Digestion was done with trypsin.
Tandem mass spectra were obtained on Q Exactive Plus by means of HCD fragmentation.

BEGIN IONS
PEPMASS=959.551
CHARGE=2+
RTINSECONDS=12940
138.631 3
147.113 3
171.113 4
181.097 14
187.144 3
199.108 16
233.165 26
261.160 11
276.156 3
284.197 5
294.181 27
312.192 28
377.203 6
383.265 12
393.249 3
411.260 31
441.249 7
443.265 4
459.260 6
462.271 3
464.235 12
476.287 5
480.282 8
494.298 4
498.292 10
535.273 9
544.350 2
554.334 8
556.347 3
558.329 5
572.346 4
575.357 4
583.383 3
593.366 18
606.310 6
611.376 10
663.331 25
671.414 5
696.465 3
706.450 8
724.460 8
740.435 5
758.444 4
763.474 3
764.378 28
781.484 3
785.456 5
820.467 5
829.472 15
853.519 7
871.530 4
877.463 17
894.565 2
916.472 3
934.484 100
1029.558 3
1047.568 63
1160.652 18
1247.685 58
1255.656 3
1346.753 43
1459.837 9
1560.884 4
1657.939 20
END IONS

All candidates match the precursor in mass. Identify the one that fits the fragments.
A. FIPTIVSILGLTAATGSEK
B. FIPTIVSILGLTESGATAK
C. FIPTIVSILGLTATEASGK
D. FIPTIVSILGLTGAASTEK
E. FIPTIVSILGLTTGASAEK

The peptide is FIPTIVSILGLTGAASTEK (D). Matches (b and y ions) = 20 for A, 19 for B, 19 for C, 24 for D and 20 for E.

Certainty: 0.99
Peak assignments: y1 147.113, y2 276.156, y3 377.203, y4 464.235, y5 535.273, y6 606.310, y7 663.331, y8 764.378, y9 877.463, y10 934.484, y11 1047.568, y12 1160.652, y13 1247.685, y14 1346.753, y15 1459.837, y16 1560.884, y17 1657.939, y17^2 829.472, b2 261.160, b4 459.260, b5 572.346, b6 671.414, b7 758.444, b8 871.530, y10-H2O 916.472, y11-H2O 1029.558, y17-H2O^2 820.467, b4-H2O 441.249, b5-H2O 554.334, b7-H2O 740.435, b8-H2O 853.519, a2 233.165, a5 544.350, int LG 171.113, int PT-H2O 181.097, int PT 199.108, int ILG 284.197, int IPT-H2O 294.181, int IPT 312.192, int PTIV 411.260, int PTIVS 498.292, int PTIVSI 611.376